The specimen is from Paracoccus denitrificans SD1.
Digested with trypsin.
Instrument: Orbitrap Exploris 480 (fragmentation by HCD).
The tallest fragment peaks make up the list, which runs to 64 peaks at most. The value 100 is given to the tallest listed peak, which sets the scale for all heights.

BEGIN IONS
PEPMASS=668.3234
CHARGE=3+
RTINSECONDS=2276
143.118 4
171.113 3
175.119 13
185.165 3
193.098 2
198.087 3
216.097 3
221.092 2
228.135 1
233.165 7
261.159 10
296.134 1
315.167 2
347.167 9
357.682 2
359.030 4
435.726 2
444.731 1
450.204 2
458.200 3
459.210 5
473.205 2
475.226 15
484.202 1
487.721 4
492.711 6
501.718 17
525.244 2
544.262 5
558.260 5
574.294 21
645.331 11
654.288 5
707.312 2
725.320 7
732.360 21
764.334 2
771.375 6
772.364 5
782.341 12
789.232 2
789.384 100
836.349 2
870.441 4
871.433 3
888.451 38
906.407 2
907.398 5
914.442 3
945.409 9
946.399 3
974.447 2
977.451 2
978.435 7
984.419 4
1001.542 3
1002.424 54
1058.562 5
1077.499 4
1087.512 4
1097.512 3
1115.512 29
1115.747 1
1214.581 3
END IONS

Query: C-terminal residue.
Arginine, written R.

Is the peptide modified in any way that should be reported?
No.

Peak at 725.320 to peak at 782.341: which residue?
The gap comes to 57.021. The residue that fits is glycine (G), residue mass 57.021.

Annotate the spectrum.
143.118 internal GL-CO | 171.113 internal GL | 175.119 y1 | 193.098 internal GY-CO | 198.087 internal GSA-H2O | 216.097 internal GSA | 221.092 internal GY | 228.135 internal VQ | 296.134 b3 | 315.167 internal VGSA | 347.167 y3 | 357.682 y7-H2O^2 | 435.726 y9-H2O^2 | 444.731 y9^2 | 458.200 y4-NH3 | 473.205 b9^2 | 475.226 y4 | 492.711 b10-H2O^2 | 501.718 b10^2 | 525.244 b5 | 558.260 b11^2 | 574.294 y5 | 645.331 y6 | 654.288 b6 | 707.312 b7-H2O | 725.320 b7 | 732.360 y7 | 764.334 b8-H2O | 771.375 y8-H2O | 772.364 y8-NH3 | 782.341 b8 | 789.384 y8 | 870.441 y9-H2O | 871.433 y9-NH3 | 888.451 y9 | 906.407 b19-NH3^2 | 914.442 y18-NH3^2 | 945.409 b9 | 984.419 b10-H2O | 1001.542 y10 | 1002.424 b10 | 1058.562 y11 | 1087.512 a11 | 1097.512 b11-H2O | 1115.512 b11 | 1214.581 b12

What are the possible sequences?
TGHTQEAGYGLVGSAVQGDR
Estimated confidence: confident, 99%
Not ruled out: none

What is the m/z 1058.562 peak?
The peak at m/z 1058.562 belongs to y11, i.e. the last 11 residues (GLVGSAVQGDR), charge 1+.

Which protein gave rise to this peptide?
serine-type D-Ala-D-Ala carboxypeptidase (Pden_2143, A1B3Z1), residues 222 to 241.

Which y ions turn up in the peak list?
y1, y3, y4, y5, y6, y7, y8, y9, y10 and y11.